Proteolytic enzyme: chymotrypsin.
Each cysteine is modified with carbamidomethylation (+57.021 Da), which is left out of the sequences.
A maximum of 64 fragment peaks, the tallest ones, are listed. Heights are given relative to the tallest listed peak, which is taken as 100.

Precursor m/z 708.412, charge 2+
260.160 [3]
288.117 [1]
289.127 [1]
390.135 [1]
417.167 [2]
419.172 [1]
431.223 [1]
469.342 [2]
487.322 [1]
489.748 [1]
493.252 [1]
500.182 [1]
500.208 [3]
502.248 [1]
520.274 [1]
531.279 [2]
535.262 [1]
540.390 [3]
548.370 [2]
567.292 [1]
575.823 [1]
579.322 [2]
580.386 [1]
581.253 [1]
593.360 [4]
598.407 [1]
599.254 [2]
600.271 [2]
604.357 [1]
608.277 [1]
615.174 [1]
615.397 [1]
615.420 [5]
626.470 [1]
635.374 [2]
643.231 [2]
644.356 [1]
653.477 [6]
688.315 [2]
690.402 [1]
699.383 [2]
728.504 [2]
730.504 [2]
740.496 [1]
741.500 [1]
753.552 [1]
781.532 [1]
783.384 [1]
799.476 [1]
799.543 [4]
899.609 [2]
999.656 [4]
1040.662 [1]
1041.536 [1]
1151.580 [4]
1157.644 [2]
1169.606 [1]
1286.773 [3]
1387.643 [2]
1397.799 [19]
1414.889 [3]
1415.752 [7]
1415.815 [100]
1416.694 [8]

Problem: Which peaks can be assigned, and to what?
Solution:
260.160: y2
487.322: y4
615.420: y5
728.504: y6
799.543: y7
999.656: y9
593.360: y11²⁺
1286.773: y12
288.117: b3
417.167: b4
688.315: b7
635.374: b12²⁺
500.208: b5-H2O
783.384: b8-H2O
1415.815: precursor

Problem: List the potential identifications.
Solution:
1. ETGETVAIKKVLQ: firm, 99%